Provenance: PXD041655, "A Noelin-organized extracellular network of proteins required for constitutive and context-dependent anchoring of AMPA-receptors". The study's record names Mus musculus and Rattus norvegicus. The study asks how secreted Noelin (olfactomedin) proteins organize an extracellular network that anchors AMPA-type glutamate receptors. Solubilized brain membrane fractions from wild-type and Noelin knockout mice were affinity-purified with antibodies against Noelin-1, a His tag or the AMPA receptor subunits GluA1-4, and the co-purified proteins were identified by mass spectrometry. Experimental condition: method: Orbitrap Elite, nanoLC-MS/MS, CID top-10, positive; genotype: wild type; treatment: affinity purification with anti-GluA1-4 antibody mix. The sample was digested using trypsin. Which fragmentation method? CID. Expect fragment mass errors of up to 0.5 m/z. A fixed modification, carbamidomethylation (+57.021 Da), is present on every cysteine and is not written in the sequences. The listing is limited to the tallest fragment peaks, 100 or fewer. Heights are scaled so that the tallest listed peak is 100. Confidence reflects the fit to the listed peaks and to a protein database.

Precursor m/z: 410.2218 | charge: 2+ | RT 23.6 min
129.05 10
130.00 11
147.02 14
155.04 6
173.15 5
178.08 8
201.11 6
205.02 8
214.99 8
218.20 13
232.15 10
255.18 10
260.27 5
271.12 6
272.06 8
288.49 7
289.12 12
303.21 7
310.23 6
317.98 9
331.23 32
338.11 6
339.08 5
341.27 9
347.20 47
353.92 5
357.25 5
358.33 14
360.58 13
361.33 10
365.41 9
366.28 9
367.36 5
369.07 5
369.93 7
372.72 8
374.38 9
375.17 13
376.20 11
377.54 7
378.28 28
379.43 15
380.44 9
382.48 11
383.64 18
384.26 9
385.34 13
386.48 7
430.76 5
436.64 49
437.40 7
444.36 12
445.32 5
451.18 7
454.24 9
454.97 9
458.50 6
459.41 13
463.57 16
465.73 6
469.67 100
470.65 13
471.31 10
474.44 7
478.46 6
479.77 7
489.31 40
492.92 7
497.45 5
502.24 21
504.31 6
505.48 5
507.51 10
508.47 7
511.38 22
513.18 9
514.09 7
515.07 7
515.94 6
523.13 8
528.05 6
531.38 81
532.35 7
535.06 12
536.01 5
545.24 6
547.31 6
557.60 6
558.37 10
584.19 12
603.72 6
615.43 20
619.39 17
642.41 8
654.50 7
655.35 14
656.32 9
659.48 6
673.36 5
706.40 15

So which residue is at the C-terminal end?
It is lysine (K).

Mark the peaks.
{"y1": 147.02, "y2-NH3": 201.11, "y2": 218.20, "b2-H2O": 271.12, "b2-NH3": 272.06, "b2": 289.12, "y3": 331.23, "b3": 376.20, "y4": 444.36, "b4": 489.31, "y5": 531.38, "y5 isotope": 532.35, "y6-NH3": 642.41, "b6-H2O": 655.35, "y6": 659.48, "b6": 673.36}

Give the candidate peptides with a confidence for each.
CQSILAK, probability 0.99